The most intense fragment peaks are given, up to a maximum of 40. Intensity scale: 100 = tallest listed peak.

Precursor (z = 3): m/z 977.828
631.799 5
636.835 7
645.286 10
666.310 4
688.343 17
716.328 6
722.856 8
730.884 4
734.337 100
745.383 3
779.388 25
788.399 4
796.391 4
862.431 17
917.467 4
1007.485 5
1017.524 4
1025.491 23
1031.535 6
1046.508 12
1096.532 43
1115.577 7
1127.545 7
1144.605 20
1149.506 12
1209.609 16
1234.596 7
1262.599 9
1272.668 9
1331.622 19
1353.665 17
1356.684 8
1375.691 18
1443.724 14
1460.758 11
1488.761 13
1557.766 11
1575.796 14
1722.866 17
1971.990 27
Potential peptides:
1) IIGFDNTRQVQCISFIAYKPPSFTDA (confidence 90%)
Mods: none
Chemical formula: C134H203N33O39S
Intensity explained: 70%
Backbone bonds with an ion: 10 of 25
Stretches of unproven order: I1-V10, P20-A26
Peak labels: 636.835 (b11++) | 645.286 (int. PPSFTD) | 688.343 (b12++) | 716.328 (y7-H2O) | 734.337 (y7) | 779.388 (b14-H2O++) | 788.399 (b14++) | 862.431 (y8) | 1007.485 (y9-H2O) | 1025.491 (y9) | 1096.532 (y10) | 1144.605 (b10) | 1209.609 (y11) | 1272.668 (b11) | 1356.684 (y12) | 1375.691 (b12) | 1443.724 (y13) | 1488.761 (b13) | 1557.766 (b14-H2O) | 1575.796 (b14) | 1722.866 (b15)

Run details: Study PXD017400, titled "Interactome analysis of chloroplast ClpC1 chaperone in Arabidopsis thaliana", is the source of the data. Species of origin: Arabidopsis thaliana. The protein sample was treated with trypsin for digestion. Instrument for these spectra: Q Exactive.